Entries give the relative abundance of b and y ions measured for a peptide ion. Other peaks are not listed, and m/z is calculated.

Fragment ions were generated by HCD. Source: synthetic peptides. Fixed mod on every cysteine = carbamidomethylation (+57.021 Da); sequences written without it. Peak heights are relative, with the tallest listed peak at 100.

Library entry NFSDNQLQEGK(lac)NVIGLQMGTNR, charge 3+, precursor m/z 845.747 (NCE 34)
(175.1190,9) <y1>
(262.1186,13) <b2>
(289.1619,4) <y2>
(349.1506,2) <b3>
(353.6687,1) <y6(2+)>
(390.2096,4) <y3>
(410.2107,1) <y7(2+)>
(447.2310,20) <y4>
(464.1776,2) <b4>
(495.2635,1) <y9(2+)>
(578.2205,4) <b5>
(578.2715,25) <y5>
(706.2791,6) <b6>
(706.3301,21) <y6>
(773.8602,1) <b13(2+)>
(819.3632,4) <b7>
(819.4141,11) <y7>
(876.4356,100) <y8>
(947.4218,5) <b8>
(989.5197,78) <y9>
(1073.5153,1) <b19(2+)>
(1076.4644,5) <b9>
(1088.5881,11) <y10>
(1133.4858,5) <b10>
(1202.6310,15) <y11>
(1333.6019,2) <b11>
(1447.6448,2) <b12>
(1459.7686,2) <y13>
(1546.7133,1) <b13>
(1588.8112,2) <y14>
(1716.8187,1) <b15>
(1716.8698,1) <y15>

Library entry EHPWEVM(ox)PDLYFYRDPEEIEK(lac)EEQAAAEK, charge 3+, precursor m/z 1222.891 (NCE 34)
(147.1128,32) <y1>
(267.1088,100) <b2>
(276.1554,14) <y2>
(347.1925,28) <y3>
(364.1616,20) <b3>
(418.2296,28) <y4>
(489.2667,19) <y5>
(617.3253,14) <y6>
(1075.5266,14) <y9>
(1204.5692,12) <y10>

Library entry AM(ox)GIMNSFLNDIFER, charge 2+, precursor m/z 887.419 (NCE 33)
(175.1190,100) <y1>
(219.0798,57) <b2>
(276.1013,90) <b3>
(304.1616,12) <y2>
(389.1853,35) <b4>
(451.2299,55) <y3>
(564.3140,78) <y4>
(679.3409,23) <y5>
(793.3839,99) <y6>

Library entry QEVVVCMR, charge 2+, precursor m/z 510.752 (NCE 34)
(175.1190,95) <y1>
(258.1085,20) <b2>
(306.1594,6) <y2>
(357.1768,9) <b3>
(466.1901,47) <y3>
(565.2585,100) <y4>
(664.3269,93) <y5>
(763.3953,90) <y6>
(892.4379,14) <y7>

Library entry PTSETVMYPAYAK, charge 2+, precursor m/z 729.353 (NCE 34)
(147.1128,34) <y1>
(199.1077,29) <b2>
(218.1499,36) <y2>
(286.1397,14) <b3>
(381.2133,20) <y3>
(415.1823,14) <b4>
(452.2504,6) <y4>
(516.2300,7) <b5>
(549.3031,100) <y5>
(615.2985,4) <b6>
(712.3665,32) <y6>
(746.3389,8) <b7>
(843.4069,38) <y7>
(909.4022,6) <b8>
(942.4753,18) <y8>
(1043.5231,16) <y9>
(1172.5657,11) <y10>
(1259.5977,25) <y11>
(1360.6454,19) <y12>

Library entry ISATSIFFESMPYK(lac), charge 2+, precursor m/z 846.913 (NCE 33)
(201.1234,63) <b2>
(272.1605,21) <b3>
(373.2082,19) <b4>
(826.3651,27) <y6>
(973.4335,59) <y7>
(1120.5020,100) <y8>
(1233.5861,32) <y9>
(1320.6180,31) <y10>
(1421.6658,25) <y11>

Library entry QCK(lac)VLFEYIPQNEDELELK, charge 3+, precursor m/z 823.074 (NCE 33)
(147.1128,20) <y1>
(260.1969,22) <y2>
(607.7986,33) <y10(2+)>
(989.4786,18) <y8>
(1214.5900,100) <y10>

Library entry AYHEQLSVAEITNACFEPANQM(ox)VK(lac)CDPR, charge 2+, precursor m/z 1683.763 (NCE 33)
(175.1190,16) <y1>
(272.1717,100) <y2>
(372.1666,18) <b3>
(501.2092,13) <b4>
(629.2678,16) <b5>
(742.3519,22) <b6>
(999.4894,14) <b9>
(1128.5320,10) <b10>

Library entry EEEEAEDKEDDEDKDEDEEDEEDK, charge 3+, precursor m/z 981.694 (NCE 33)
(147.1128,39) <y1>
(259.0925,100) <b2>
(262.1397,74) <y2>
(388.1351,25) <b3>
(391.1823,21) <y3>
(517.1777,7) <b4>
(520.2249,44) <y4>
(588.2148,7) <b5>
(635.2519,39) <y5>
(690.7679,28) <y11(2+)>
(748.2814,8) <y12(2+)>
(764.2945,24) <y6>
(812.8027,12) <y13(2+)>
(870.3161,17) <y14(2+)>
(893.3370,38) <y7>
(903.8372,7) <b15(2+)>
(992.3509,16) <y16(2+)>
(1008.3640,43) <y8>
(1056.3984,34) <y17(2+)>
(1089.4219,8) <b9>
(1113.9119,21) <y18(2+)>
(1137.4066,43) <y9>
(1178.4331,21) <y19(2+)>
(1204.4489,11) <b10>
(1213.9517,41) <y20(2+)>
(1252.4336,73) <y10>
(1278.4730,18) <y21(2+)>
(1319.4757,9) <b11>
(1342.9943,12) <y22(2+)>
(1380.5286,15) <y11>
(1495.5554,9) <y12>
(1563.5453,12) <b13>
(1854.6520,8) <y15>

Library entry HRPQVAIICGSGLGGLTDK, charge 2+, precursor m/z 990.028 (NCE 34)
(147.1128,100) <y1>
(262.1397,82) <y2>
(294.1673,100) <b2>
(363.1874,96) <y3>
(533.2930,51) <y5>
(566.8058,26) <b10(2+)>
(590.3144,73) <y6>
(638.8326,49) <b12(2+)>
(752.3961,69) <b15(2+)>
(802.4683,85) <b7>
(808.9381,31) <b16(2+)>
(915.5523,92) <b8>
(916.9754,53) <b18(2+)>
(1064.5040,45) <y11>
(1075.5829,43) <b9>
(1177.5881,46) <y12>
(1276.6580,62) <b12>
(1361.7094,81) <y14>
(1389.7419,60) <b13>
(1588.8363,44) <y16>
(1685.8890,51) <y17>

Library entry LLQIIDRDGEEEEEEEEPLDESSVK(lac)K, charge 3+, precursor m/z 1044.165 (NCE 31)
(147.1128,16) <y1>
(227.1754,22) <b2>
(347.2289,30) <y2>
(355.2340,36) <b3>
(446.2973,4) <y3>
(468.3181,16) <b4>
(484.2822,1) <b8(2+)>
(489.2611,3) <y8(2+)>
(533.3293,16) <y4>
(537.7875,41) <y9(2+)>
(577.3142,2) <b10(2+)>
(581.4021,3) <b5>
(602.3088,2) <y10(2+)>
(620.3614,22) <y5>
(641.8355,3) <b11(2+)>
(696.4291,1) <b6>
(706.3568,14) <b12(2+)>
(749.4039,15) <y6>
(835.3994,13) <b14(2+)>
(852.5302,5) <b7>
(864.4309,24) <y7>
(899.9207,3) <b15(2+)>
(964.4420,3) <b16(2+)>
(967.5571,5) <b8>
(977.5150,10) <y8>
(1074.5677,100) <y9>
(1077.4896,6) <b18(2+)>
(1153.6212,14) <b10>
(1203.6104,18) <y10>
(1282.6637,10) <b11>
(1299.5825,1) <b22(2+)>
(1332.0881,1) <y22(2+)>
(1332.6530,10) <y11>
(1388.6301,1) <y23(2+)>
(1392.6327,1) <b24(2+)>
(1411.7063,9) <b12>
(1452.6594,2) <y24(2+)>
(1461.6956,3) <y12>
(1540.7489,7) <b13>
(1590.7382,2) <y13>
(1669.7915,5) <b14>
(1798.8341,1) <b15>
(1848.8232,1) <y15>
(1927.8767,1) <b16>